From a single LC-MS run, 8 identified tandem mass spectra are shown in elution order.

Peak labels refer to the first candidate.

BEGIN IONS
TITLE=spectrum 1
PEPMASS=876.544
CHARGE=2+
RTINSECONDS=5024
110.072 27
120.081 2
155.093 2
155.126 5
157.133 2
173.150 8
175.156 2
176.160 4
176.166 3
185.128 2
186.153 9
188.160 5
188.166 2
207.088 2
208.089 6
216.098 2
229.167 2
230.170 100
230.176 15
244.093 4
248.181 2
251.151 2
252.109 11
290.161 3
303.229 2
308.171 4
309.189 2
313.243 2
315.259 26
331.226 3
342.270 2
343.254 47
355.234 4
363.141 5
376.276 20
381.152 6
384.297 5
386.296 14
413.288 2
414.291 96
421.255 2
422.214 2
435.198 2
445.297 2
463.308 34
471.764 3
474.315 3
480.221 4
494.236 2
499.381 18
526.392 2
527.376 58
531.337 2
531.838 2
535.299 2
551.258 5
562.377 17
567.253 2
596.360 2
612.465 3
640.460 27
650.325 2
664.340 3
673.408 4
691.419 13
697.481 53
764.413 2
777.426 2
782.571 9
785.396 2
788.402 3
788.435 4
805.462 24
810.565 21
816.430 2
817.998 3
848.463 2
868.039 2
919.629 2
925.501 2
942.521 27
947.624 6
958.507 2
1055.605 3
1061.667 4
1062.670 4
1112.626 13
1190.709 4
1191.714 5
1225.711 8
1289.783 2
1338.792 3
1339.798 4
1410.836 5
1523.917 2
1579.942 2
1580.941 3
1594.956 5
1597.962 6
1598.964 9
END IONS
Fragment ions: 376.276 y1, 463.308 y2, 562.377 y3, 691.419 y4, 805.462 y5, 942.521 y6, 471.764 y6 2+, 1055.605 y7, 1112.626 y8, 1225.711 y9, 1338.792 y10, 343.254 b1, 414.291 b2, 527.376 b3, 640.460 b4, 697.481 b5, 810.565 b6, 947.624 b7, 474.315 b7 2+, 1061.667 b8, 531.337 b8 2+, 1190.709 b9, 1289.783 b10, 445.297 y2-H2O, 673.408 y4-H2O, 788.435 y5-NH3, 925.501 y6-NH3, 315.259 a1, 386.296 a2, 499.381 a3, 612.465 a4, 782.571 a6, 919.629 a7, 157.133 internal AI-CO, 185.128 internal AI, 216.098 internal NE-CO, 244.093 internal NE, 251.151 internal IH, 252.109 internal HN, 308.171 internal GIH, 355.234 internal AILG, 363.141 internal HNE-H2O, 381.152 internal HNE, 421.255 internal LGIH, 422.214 internal GIHN, 480.221 internal HNEV, 494.236 internal IHNE, 110.072 imm. H, 230.170 cleaved tag, 531.838 b8 2+ 13C, 1062.670 b8 13C, 1191.714 b9 13C, 1339.798 y10 13C
Putative peptide: [+229.1629]-LAILGIHNEVSK[+229.1629]
Probability: 0.99
From protein: Alpha-actinin-1 (ACTN1, P12814)
Location: 566-577

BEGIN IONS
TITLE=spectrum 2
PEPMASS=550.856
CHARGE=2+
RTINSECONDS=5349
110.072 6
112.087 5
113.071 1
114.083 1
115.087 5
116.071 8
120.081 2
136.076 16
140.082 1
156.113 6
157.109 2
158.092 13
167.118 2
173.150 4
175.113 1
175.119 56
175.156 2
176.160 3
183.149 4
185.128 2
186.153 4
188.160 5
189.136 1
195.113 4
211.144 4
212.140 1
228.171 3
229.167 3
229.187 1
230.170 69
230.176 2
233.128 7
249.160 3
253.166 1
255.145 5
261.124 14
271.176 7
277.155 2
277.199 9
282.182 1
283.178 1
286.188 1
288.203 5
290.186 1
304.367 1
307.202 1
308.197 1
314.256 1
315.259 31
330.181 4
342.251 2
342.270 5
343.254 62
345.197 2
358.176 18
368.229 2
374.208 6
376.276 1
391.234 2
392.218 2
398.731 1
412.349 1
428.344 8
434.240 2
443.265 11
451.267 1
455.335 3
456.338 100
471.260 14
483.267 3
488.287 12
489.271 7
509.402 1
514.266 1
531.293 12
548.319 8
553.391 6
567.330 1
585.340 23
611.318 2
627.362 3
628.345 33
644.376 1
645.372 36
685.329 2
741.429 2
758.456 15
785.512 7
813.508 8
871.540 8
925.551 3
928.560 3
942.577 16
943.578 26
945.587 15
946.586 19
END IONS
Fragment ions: 175.119 y1, 288.203 y2, 451.267 y3, 548.319 y4, 645.372 y5, 758.456 y6, 343.254 b1, 456.338 b2, 553.391 b3, 813.508 b5, 157.109 y1-H2O, 158.092 y1-NH3, 271.176 y2-NH3, 434.240 y3-NH3, 531.293 y4-NH3, 628.345 y5-NH3, 741.429 y6-NH3, 315.259 a1, 428.344 a2, 785.512 a5, 167.118 internal PP-CO, 183.149 internal LP-CO, 195.113 internal PP, 211.144 internal LP, 233.128 internal PY-CO, 249.160 internal YL-CO, 261.124 internal PY, 277.155 internal YL, 308.197 internal LPP, 358.176 internal PPY, 374.208 internal PYL, 471.260 internal LPPY, 112.087 imm. R-NH3, 136.076 imm. Y, 230.170 cleaved tag
Putative peptide: [+229.1629]-LLPPYLR
Probability: 0.99
From protein: Nicotinamide phosphoribosyltransferase (NAMPT, P43490)
Location: 343-349

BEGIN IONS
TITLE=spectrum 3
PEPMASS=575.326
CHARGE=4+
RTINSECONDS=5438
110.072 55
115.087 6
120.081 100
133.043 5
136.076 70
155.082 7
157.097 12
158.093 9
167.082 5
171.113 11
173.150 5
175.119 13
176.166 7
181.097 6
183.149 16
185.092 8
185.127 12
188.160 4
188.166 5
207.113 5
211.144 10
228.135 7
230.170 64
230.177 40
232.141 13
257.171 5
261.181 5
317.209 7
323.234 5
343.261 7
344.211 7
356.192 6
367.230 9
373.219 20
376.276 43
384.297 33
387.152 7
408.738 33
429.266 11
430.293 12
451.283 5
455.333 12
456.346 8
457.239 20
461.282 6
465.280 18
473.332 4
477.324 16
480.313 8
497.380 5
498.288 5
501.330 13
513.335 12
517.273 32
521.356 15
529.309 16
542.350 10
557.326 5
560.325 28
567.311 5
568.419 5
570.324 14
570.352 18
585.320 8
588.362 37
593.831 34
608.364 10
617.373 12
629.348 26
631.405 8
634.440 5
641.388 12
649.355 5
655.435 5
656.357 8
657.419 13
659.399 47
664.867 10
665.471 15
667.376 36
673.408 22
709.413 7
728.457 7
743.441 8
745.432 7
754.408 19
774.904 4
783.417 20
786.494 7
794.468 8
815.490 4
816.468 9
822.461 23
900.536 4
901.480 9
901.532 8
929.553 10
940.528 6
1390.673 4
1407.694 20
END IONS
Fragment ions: 175.119 y1, 232.141 y2, 181.097 y3 2+, 517.273 y5, 743.441 y7, 367.230 b1, 480.313 b2, 617.373 b3, 745.432 b4, 373.219 b4 2+, 816.468 b5, 408.738 b5 2+, 929.553 b6, 465.280 b6 2+, 529.309 b7 2+, 593.831 b8 2+, 629.348 b9 2+, 664.867 b10 2+, 158.093 y1-NH3, 901.480 y17-NH3 2+, 585.320 b8-NH3 2+, 656.357 b10-NH3 2+, 110.072 imm. H, 230.170 cleaved tag
Putative peptide: [+229.1629]-HIHQALQEAAVQLLGVEGR
Probability: 0.99
From protein: Phenylalanine--tRNA ligase, mitochondrial (FARS2, O95363)
Location: 432-450
Apparently also in the isolation window: [+229.1629]-TTQIINITMTK[+229.1629] (3+), giving 376.276 y1, 477.324 y2, 560.325 b3, 608.364 y3, 673.408 b4, 709.413 y4, 786.494 b5, 900.536 b6

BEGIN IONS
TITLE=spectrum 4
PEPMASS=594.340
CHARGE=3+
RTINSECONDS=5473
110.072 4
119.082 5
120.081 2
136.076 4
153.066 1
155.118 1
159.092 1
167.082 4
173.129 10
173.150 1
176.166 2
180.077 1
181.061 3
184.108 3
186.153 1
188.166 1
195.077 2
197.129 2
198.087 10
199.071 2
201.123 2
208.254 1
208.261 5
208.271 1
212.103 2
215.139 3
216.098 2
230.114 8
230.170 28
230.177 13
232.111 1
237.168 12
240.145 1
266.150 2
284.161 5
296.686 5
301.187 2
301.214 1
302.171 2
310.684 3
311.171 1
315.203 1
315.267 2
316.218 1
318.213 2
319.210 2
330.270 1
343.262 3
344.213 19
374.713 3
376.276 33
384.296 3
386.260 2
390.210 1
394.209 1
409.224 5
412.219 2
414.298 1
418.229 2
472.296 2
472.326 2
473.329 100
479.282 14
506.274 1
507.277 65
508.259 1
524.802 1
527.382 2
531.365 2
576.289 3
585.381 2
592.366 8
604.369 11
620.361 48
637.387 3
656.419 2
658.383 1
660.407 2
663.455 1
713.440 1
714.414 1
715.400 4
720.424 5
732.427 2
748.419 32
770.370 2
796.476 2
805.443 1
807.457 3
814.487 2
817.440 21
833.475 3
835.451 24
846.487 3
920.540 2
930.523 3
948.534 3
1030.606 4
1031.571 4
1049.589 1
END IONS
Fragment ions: 376.276 y1, 473.329 y2, 237.168 y2 2+, 604.369 y3, 732.427 y4, 833.475 y5, 344.213 b1, 507.277 b2, 620.361 b3, 748.419 b4, 835.451 b5, 948.534 b6, 1049.589 b7, 714.414 y4-H2O, 715.400 y4-NH3, 817.440 b5-H2O, 930.523 b6-H2O, 1031.571 b7-H2O, 316.218 a1, 479.282 a2, 592.366 a3, 720.424 a4, 807.457 a5, 920.540 a6, 173.129 internal SL-CO, 197.129 internal LT-H2O, 198.087 internal QS-H2O, 201.123 internal SL, 212.103 internal TQ-H2O, 215.139 internal LT, 216.098 internal QS, 230.114 internal TQ, 284.161 internal SLT-H2O, 302.171 internal SLT, 136.076 imm. Y, 230.170 cleaved tag
Putative peptide: [+229.1629]-NYIQSLTQMPK[+229.1629]
Probability: 0.99
From protein: Mitogen-activated protein kinase 14 (MAPK14, Q16539)
Location: 257-267
Apparently also in the isolation window: [+229.1629]-LEIAGTVVGHWAGSR (3+), giving 390.210 y4, 472.296 b2, 576.289 y5, 585.381 b3, 656.419 b4, 713.440 b5, 770.370 y7, 814.487 b6

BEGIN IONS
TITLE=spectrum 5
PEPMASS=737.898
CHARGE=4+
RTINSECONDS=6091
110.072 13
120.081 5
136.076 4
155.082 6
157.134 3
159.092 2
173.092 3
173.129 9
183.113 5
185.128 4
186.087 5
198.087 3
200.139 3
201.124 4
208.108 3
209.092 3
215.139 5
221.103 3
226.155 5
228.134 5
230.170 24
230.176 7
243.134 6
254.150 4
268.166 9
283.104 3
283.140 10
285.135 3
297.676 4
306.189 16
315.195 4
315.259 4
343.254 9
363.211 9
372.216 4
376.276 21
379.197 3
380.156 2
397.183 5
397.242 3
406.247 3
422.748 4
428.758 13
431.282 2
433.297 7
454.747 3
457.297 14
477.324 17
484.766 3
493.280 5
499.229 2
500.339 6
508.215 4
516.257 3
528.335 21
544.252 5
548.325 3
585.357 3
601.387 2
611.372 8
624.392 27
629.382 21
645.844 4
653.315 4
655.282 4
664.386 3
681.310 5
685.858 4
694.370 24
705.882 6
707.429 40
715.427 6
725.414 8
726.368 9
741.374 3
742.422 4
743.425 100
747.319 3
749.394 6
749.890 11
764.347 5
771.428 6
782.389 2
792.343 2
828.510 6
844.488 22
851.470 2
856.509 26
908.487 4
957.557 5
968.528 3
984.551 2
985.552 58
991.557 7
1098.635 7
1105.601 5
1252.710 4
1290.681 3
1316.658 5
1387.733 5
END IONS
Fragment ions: 376.276 y1, 477.324 y2, 624.392 y3, 771.428 y4, 908.487 y5, 454.747 y5 2+, 726.368 y10 2+, 343.254 b1, 457.297 b2, 528.335 b3, 629.382 b4, 743.425 b5, 856.509 b6, 985.552 b7, 1098.635 b8, 707.429 y4-CH4SO, 844.488 y5-CH4SO, 422.748 y5-CH4SO 2+, 991.557 y6-CH4SO, 1105.601 y7-CH4SO, 1290.681 y9-CH4SO, 1387.733 y10-CH4SO, 694.370 y10-CH4SO 2+, 611.372 b4-H2O, 725.414 b5-H2O, 968.528 b7-NH3, 1252.710 b10-H2O, 315.259 a1, 500.339 a3, 601.387 a4, 715.427 a5, 828.510 a6, 957.557 a7, 155.082 internal PG, 157.134 internal LA-CO, 173.092 internal AT, 173.129 internal TV-CO, 183.113 internal TV-H2O, 185.128 internal LA, 186.087 internal NA, 200.139 internal NI-CO, 201.124 internal TV, 215.139 internal IE-CO, 228.134 internal NI, 243.134 internal IE, 283.140 internal QPG, 285.135 internal FH, 397.183 internal PGQN, 544.252 internal PGQNF, 681.310 internal PGQNFH, 110.072 imm. H, 120.081 imm. F, 230.170 cleaved tag
Putative peptide: [+229.1629]-LNATNIELATVQPGQNFHM[+15.9949]FTK[+229.1629]
Probability: 0.99
From protein: Proteasome subunit alpha type-5 (PSMA5, P28066)
Location: 210-231

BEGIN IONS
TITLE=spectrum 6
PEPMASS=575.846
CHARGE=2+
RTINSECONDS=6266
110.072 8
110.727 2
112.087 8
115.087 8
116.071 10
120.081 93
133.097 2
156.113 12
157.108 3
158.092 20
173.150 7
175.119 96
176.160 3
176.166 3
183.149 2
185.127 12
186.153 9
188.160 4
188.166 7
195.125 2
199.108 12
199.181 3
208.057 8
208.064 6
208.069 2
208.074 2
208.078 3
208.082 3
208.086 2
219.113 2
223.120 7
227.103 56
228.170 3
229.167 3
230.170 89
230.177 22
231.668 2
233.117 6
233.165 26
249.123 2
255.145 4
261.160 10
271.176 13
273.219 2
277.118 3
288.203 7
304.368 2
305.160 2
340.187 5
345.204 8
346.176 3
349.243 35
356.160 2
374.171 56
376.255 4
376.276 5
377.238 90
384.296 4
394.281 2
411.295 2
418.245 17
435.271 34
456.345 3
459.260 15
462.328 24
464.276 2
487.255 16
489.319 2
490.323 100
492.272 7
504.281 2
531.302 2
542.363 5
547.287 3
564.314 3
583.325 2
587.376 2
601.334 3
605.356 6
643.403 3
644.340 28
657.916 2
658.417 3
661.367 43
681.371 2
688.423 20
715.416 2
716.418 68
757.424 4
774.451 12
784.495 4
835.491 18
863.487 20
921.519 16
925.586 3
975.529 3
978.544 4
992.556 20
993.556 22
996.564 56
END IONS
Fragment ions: 175.119 y1, 288.203 y2, 435.271 y3, 564.314 y4, 661.367 y5, 774.451 y6, 377.238 b1, 490.323 b2, 587.376 b3, 716.418 b4, 863.487 b5, 157.108 y1-H2O, 158.092 y1-NH3, 271.176 y2-NH3, 418.245 y3-NH3, 547.287 y4-NH3, 644.340 y5-NH3, 757.424 y6-NH3, 349.243 a1, 462.328 a2, 688.423 a4, 835.491 a5, 199.108 internal PE-CO, 227.103 internal PE, 233.165 internal FI-CO, 249.123 internal EF-CO, 261.160 internal FI, 277.118 internal EF, 340.187 internal IPE, 356.160 internal PEF-H2O, 374.171 internal PEF, 487.255 internal IPEF, 112.087 imm. R-NH3, 120.081 imm. F, 230.170 cleaved tag
Putative peptide: [+229.1629]-FIPEFIR
Probability: 0.99
From protein: Dolichol-phosphate mannosyltransferase subunit 1 (DPM1, O60762)
Location: 127-133

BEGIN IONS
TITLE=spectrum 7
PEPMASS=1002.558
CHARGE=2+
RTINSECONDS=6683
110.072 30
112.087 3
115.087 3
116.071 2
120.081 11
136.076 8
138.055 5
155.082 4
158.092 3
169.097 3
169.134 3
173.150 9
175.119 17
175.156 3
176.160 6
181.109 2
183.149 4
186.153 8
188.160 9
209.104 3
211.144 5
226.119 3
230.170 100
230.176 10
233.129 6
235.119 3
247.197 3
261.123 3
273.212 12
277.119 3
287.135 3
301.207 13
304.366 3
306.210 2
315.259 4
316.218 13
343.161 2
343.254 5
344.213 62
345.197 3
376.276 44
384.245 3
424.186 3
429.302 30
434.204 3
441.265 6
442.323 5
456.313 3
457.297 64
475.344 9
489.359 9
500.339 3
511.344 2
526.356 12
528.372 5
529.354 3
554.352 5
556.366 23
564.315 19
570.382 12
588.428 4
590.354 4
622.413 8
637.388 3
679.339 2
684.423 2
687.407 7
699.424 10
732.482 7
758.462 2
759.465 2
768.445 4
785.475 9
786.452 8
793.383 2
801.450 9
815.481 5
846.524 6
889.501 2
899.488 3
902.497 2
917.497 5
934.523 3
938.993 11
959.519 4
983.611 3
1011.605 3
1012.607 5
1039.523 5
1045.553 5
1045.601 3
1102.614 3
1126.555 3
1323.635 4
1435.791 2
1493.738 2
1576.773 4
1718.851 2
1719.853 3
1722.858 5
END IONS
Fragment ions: 376.276 y1, 475.344 y2, 622.413 y3, 785.475 y4, 1045.601 y6, 1102.614 y7, 344.213 b1, 457.297 b2, 556.366 b3, 687.407 b4, 801.450 b5, 902.497 b6, 959.519 b7, 768.445 y4-NH3, 316.218 a1, 429.302 a2, 528.372 a3, 424.186 internal PYY, 120.081 imm. F, 136.076 imm. Y, 230.170 cleaved tag
Putative peptide: [+229.1629]-NLVMNTGPYYFVK[+229.1629]
Probability: 0.99
From protein: Ribonuclease P protein subunit p40 (RPP40, O75818)
Location: 58-70
Apparently also in the isolation window: [+229.1629]-NLIESMQINGSVLK[+229.1629] (2+), giving 489.359 y2, 570.382 b3, 588.428 y3, 699.424 b4, 732.482 y5, 786.452 b5, 846.524 y6, 917.497 b6, 1045.553 b7

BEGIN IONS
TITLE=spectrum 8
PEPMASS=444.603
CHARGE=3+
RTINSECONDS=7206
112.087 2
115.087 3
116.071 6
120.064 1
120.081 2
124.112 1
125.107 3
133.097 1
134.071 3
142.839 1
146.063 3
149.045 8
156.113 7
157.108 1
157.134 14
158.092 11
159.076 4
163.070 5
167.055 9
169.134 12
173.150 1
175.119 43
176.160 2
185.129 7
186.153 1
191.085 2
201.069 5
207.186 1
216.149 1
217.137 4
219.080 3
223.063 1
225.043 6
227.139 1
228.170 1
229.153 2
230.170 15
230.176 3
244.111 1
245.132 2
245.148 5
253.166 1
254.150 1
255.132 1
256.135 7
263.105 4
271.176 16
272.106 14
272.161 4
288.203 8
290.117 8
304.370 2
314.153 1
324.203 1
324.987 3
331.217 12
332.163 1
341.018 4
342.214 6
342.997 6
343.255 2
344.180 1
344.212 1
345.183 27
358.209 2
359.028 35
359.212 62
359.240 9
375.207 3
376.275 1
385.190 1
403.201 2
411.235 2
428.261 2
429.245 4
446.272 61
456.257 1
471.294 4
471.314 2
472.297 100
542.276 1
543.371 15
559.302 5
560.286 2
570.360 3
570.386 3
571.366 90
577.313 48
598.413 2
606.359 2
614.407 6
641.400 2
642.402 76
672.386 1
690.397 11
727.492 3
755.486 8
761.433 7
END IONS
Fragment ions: 175.119 y1, 288.203 y2, 359.240 y3, 446.272 y4, 577.313 y5, 690.397 y6, 761.433 y7, 359.212 b1, 472.297 b2, 571.366 b3, 642.402 b4, 755.486 b5, 157.108 y1-H2O, 158.092 y1-NH3, 271.176 y2-NH3, 342.214 y3-NH3, 428.261 y4-H2O, 429.245 y4-NH3, 559.302 y5-H2O, 560.286 y5-NH3, 672.386 y6-H2O, 331.217 a1, 543.371 a3, 614.407 a4, 727.492 a5, 157.134 internal AL-CO, 159.076 internal SA, 185.129 internal AL, 191.085 internal MS-CO, 201.069 internal MS-H2O, 217.137 internal LM-CO, 219.080 internal MS, 245.132 internal LM, 254.150 internal SAI-H2O, 272.106 internal MSA-H2O, 272.161 internal SAI, 290.117 internal MSA, 314.153 internal LMS-H2O, 332.163 internal LMS, 403.201 internal ALMS, 112.087 imm. R-NH3, 230.170 cleaved tag
Putative peptide: [+229.1629]-ELVALMSAIR
Probability: 0.99
From protein: Leukotriene A-4 hydrolase (LTA4H, P09960)
Location: 166-175

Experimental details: Taxonomy: Homo sapiens. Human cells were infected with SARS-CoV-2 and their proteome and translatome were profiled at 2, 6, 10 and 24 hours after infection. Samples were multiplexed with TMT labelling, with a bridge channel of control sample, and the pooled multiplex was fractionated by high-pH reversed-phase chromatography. Methanol/chloroform precipitation, urea lysis, LysC/trypsin digestion, C18 SepPak desalting, TMT labelling, pooling, high-pH reversed-phase fractionation (8 fractions); Q Exactive HF. Conditions of this sample: run type: fraction series; material: cells; fraction: 7. The proteins were cleaved with trypsin. For these measurements the instrument was Q Exactive HF and fragmentation was done by HCD.